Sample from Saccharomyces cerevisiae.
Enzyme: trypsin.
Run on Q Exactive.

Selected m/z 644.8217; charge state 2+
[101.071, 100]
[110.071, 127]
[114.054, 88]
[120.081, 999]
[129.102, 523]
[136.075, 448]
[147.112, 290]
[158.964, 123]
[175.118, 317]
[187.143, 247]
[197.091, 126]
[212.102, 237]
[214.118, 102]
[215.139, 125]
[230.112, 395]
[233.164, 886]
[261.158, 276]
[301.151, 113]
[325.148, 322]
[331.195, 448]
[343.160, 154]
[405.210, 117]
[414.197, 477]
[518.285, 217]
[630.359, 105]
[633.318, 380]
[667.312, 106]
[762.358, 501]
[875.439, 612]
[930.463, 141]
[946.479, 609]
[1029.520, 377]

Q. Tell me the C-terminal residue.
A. Arginine (R).

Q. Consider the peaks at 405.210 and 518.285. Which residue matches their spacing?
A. Measured gap 113.075 versus residue mass 113.084: a match to leucine or isoleucine (L/I).

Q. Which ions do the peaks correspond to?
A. 175.118: y1 +R, 405.210: y3 +TE, 518.285: y4 +I, 633.318: y5 +D, 762.358: y6 +E, 875.439: y7 +L, 946.479: y8 +A, 114.054: b1 +(+42.01)-A, 343.160: b3 +TQ, 414.197: b4 +A, 197.091: b2-H2O, 325.148: b3-H2O, 301.151: internal-TQA, 101.071: immonium Q

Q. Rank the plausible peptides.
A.
- (+42.01)-ATQALEDITER (prob. 0.99)

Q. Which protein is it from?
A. vacuole-related protein 17 (VAC17, P25591), residues 2 to 12.

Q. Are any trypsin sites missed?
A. No missed sites.

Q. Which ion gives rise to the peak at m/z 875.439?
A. Peak at m/z 875.439, assigned y7: the last 7 residues (LEDITER), charge 1+.

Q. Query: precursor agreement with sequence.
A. Theoretical m/z 644.8226; mass error -1.4 ppm.